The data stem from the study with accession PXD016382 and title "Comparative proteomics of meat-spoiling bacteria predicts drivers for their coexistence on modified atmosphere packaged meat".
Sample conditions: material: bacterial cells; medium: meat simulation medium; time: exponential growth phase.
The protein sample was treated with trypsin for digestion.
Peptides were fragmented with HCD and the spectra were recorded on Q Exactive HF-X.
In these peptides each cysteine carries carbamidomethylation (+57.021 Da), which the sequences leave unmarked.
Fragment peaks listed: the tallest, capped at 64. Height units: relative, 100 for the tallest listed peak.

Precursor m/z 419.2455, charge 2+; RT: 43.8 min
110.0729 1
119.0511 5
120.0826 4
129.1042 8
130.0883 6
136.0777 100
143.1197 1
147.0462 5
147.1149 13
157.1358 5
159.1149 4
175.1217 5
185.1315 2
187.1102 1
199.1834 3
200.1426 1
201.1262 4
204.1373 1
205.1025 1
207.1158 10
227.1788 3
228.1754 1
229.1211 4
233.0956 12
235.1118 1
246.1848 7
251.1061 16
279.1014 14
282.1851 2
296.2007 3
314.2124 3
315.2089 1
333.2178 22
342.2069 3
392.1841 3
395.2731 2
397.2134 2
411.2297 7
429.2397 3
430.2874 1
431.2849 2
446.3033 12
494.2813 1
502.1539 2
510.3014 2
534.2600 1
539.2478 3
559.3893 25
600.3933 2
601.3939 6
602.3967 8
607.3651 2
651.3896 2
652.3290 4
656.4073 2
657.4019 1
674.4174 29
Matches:
1) YDLISVK, 99%
Theoretical neutral mass: 836.4644 Da
Precursor error: +14.4 ppm
Intensity explained: 74%
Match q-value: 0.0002
Neutral mass: 836.476 Da
Residues the ladder does not order: none
Ions assigned:
  147.1149 y1
  246.1848 y2
  333.2178 y3
  446.3033 y4
  559.3893 y5
  674.4174 y6
  279.1014 b2
  392.1841 b3
  129.1042 y1-H2O
  130.0883 y1-NH3
  228.1754 y2-H2O
  315.2089 y3-H2O
  656.4073 y6-H2O
  251.1061 a2
  159.1149 internal SV-CO
  187.1102 internal SV
  199.1834 internal LI-CO
  201.1262 internal IS
  227.1788 internal LI
  229.1211 internal DL
  296.2007 internal LIS-H2O
  314.2124 internal LIS
  342.2069 internal DLI
  429.2397 internal DLIS
  136.0777 imm. Y